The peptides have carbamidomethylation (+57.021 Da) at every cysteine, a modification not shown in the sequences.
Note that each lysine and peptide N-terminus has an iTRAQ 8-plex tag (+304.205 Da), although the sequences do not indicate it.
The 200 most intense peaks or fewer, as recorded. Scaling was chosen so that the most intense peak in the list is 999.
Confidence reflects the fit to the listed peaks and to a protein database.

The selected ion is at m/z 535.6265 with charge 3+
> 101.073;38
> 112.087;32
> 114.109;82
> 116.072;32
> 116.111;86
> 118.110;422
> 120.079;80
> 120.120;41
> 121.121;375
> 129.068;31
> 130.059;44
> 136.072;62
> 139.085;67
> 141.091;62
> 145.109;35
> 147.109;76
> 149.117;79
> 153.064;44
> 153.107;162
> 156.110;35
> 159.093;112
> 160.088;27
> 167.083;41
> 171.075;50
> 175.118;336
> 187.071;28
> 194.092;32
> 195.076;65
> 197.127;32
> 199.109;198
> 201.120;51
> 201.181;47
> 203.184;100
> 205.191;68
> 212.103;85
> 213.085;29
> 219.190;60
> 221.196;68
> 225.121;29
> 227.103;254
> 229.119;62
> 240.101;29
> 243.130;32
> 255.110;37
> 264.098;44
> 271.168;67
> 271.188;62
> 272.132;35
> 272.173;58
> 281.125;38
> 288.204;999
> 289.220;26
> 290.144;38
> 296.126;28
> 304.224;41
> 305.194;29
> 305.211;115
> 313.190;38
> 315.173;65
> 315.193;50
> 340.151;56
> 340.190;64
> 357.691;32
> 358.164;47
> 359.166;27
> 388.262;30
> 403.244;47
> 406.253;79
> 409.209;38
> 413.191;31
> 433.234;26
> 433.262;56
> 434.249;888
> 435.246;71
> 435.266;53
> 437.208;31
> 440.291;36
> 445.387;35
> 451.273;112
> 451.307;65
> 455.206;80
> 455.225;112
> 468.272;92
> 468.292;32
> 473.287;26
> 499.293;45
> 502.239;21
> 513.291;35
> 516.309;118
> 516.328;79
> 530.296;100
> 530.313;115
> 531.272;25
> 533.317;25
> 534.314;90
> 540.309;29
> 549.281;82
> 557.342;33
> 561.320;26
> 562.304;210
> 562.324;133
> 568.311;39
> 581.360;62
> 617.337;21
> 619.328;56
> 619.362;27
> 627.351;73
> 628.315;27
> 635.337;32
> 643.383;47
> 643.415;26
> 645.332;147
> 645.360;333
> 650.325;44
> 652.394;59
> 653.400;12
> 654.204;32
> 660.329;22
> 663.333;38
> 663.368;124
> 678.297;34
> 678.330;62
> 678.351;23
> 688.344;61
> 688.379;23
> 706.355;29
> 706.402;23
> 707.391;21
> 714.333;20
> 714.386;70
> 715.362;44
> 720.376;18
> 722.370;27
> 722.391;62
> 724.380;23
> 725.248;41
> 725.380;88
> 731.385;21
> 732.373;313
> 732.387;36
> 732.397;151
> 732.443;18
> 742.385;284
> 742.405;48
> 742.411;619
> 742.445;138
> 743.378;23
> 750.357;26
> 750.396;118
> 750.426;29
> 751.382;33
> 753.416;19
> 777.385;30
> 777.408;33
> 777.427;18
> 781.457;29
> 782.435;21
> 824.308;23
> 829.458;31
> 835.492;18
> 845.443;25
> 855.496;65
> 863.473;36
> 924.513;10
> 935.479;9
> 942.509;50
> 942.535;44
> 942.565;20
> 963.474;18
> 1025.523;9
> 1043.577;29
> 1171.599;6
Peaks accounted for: 112.09: immonium R-NH3 | 114.11: reporter ion | 116.11: reporter ion | 118.11: reporter ion | 120.12: reporter ion | 121.12: reporter ion | 175.12: y1+ | 199.11: internal PE-CO | 227.10: internal PE | 229.12: internal LD | 288.20: y2+ | 305.21: intact tag | 340.15: internal ELD-H2O | 340.19: internal LPE | 358.16: internal ELD | 406.25: a1+ | 434.25: b1+ | 499.29: y4-NH3+ | 513.29: y9-H2O++ | 516.31: y4+ | 562.30: b2+ | 627.35: y5-H2O+ | 645.36: y5+ | 663.37: b3+ | 725.38: y6-NH3+ | 732.39: b4-H2O+ | 742.41: y6+ | 750.40: b4+ | 855.50: y7+ | 863.47: b5+ | 924.51: y8-H2O+ | 942.51: b6-H2O+ | 942.54: y8+ | 1043.58: y9+
Top hit: EQTSLPELDLR
Posterior probability: 0.99
Modified residues: only the fixed ones
Molecular formula: C62[13C]7H117N18[15N]O24
Intensity explained: 47%
Cleavages seen: 9 of 10
Taxon: Felis catus
Observed mass: 1603.858 Da
Residues whose order the peaks leave open: L8-D9

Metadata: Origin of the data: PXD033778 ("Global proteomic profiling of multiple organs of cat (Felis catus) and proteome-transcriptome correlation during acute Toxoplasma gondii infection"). Organism of origin: Felis catus. The sample: time: 7 days post-infection. The peptides result from digestion with trypsin. Which instrument? TripleTOF 5600.